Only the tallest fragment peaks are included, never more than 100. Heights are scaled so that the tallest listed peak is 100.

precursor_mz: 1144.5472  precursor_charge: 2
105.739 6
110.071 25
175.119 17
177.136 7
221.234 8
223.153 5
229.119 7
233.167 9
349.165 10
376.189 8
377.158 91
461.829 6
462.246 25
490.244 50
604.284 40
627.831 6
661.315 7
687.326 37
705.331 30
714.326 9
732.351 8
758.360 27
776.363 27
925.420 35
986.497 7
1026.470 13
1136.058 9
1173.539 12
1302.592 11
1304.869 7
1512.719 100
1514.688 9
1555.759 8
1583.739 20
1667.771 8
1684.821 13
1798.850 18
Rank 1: [-17.0265]-QQHINTAPIEFTPNFGYGDR (99%)
Formula: C103H146N28O32; Theoretical neutral mass: 2287.0658 Da; Explained intensity: 85%; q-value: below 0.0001; Species: Saccharomyces cerevisiae; Measured neutral mass: 2287.080 Da; Stretches of unproven order: Q1-H3, P8-I9, P13-N14, F15-D19
Peaks accounted for: 110.071 Imm-H, 175.119 y1, 349.165 a3, 377.158 b3, 462.246 a4, 490.244 b4, 604.284 b5, 687.326 b6-H2O, 705.331 b6, 714.326 y6, 758.360 b7-H2O, 776.363 b7, 925.420 y8, 986.497 b9, 1026.470 y9, 1173.539 y10, 1302.592 y11, 1512.719 y13, 1583.739 y14, 1667.771 y15-NH3, 1684.821 y15, 1798.850 y16

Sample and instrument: Taxon: Saccharomyces cerevisiae. Experimental condition: material: mitochondria; genotype: wild type; method: Orbitrap Exploris 480, DDA positive mode. The digesting enzyme was trypsin. Fragmentation method: HCD.